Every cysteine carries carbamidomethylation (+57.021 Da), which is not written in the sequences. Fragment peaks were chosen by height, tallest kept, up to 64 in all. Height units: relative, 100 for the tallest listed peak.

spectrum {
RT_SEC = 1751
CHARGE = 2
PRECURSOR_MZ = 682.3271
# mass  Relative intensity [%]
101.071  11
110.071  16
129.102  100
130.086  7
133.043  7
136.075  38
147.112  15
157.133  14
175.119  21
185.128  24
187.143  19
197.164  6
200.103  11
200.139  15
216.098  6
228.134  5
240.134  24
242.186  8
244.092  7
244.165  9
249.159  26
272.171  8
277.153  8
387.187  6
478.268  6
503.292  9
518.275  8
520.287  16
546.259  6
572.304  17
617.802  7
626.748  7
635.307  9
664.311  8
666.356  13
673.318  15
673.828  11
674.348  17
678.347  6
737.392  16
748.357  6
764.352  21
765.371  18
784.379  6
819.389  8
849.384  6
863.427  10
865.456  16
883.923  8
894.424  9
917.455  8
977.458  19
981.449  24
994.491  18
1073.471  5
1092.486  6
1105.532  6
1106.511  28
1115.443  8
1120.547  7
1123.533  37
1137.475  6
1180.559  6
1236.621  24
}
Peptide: EKENVEDTFPR - 0.99
Mods: none | Calculated mass: 1362.6416 Da | Explained intensity: 21% | Bonds covered: 9 of 10 | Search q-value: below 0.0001 | Source protein: Translation initiation factor IF-2, mitochondrial (100115504, A0A7M7LIV7) | Position in protein: 494-504 | Species: Nasonia vitripennis | Precursor neutral mass: 1362.640 Da | Stretches of unproven order: T8-F9
Annotated peaks: 1106.511: y9; 240.134: b2-H2O; 764.352: y6; 175.119: y1; 977.458: y8; 520.287: y4; 673.318: precursor-H2O 2+; 863.427: y7; 635.307: y5; 272.171: y2; 617.802: y10 2+; 1092.486: b9; 387.187: b3
Probably co-isolated: LAAQSESAEAM[Oxidation]LK (2+), giving 147.112: y1; 185.128: b2; 478.268: y4; 678.347: y6; 894.424: y8; 981.449: y9

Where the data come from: The biological material was derived from Nasonia vitripennis. The enzyme used for digestion was trypsin. Instrument: Q Exactive HF.